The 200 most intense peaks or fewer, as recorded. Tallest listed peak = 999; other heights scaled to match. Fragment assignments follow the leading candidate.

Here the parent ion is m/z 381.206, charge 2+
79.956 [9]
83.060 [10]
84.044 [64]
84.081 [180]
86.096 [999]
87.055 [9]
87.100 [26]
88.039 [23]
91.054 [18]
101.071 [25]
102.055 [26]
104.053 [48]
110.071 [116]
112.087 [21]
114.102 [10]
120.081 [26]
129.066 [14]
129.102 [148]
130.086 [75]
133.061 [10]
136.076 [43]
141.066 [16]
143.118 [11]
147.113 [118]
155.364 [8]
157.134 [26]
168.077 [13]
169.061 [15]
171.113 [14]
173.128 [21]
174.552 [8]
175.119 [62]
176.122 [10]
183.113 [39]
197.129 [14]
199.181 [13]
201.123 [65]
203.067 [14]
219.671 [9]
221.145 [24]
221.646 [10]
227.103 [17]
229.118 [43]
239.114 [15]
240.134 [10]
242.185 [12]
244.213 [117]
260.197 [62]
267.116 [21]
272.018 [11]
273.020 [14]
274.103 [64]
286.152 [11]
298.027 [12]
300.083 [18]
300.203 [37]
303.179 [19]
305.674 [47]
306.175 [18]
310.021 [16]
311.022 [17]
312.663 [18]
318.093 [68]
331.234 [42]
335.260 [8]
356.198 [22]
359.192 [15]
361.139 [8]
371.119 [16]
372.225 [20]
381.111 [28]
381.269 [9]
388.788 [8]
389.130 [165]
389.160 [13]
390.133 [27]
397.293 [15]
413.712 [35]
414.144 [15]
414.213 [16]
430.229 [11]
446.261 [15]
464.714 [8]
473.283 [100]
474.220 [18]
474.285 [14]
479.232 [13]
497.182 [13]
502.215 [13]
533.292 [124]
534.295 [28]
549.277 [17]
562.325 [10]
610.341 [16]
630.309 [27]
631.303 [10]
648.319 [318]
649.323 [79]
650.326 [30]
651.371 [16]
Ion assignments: y1 = 147.113, y2 = 260.197, y3 = 331.234, y4 = 446.261, y5 = 533.292, y6 = 648.319, b2 = 229.118, b5 = 502.215, y1-H2O = 129.102, y1-NH3 = 130.086, y2-H2O = 242.185, y6-H2O = 630.309, a2 = 201.123, a5 = 474.220, int. DS = 203.067, int. SDA = 274.103, int. DSD-H2O = 300.083, int. DSD = 318.093, int. DSDA = 389.130, immonium K-NH3 = 84.081, immonium L/I = 86.096, immonium D = 88.039, immonium L/I isotope = 87.100, int. DSDA isotope = 390.133, y5 isotope = 534.295, y6 isotope = 649.323, y6 2nd isotope = 650.326
What it could be:
1) IDSDAIK (0.99)
Modified residues: none
Formula: C32H56N8O13
Backbone bonds with an ion: 6 of 6
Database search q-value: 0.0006
Protein match: Oxysterol binding protein, putative (EHI_074110, C4M300)
Location: 7-13
Protein's organism: Entamoeba histolytica

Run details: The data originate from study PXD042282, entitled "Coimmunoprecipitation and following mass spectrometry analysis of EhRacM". Taxonomy: Entamoeba histolytica HM-1:IMSS. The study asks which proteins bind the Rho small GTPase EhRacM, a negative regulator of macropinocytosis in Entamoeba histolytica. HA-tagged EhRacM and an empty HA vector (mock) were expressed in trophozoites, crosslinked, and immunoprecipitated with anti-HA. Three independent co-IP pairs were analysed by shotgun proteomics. Conditions of this sample: strain: HM-1:IMSS; material: trophozoites; genotype: empty vector (pEhEx-HA mock); treatment: DSP crosslinking; medium: BIS medium; extract: anti-HA co-immunoprecipitation eluate. Protein digestion was performed with trypsin. MS/MS acquired on Orbitrap Fusion Lumos.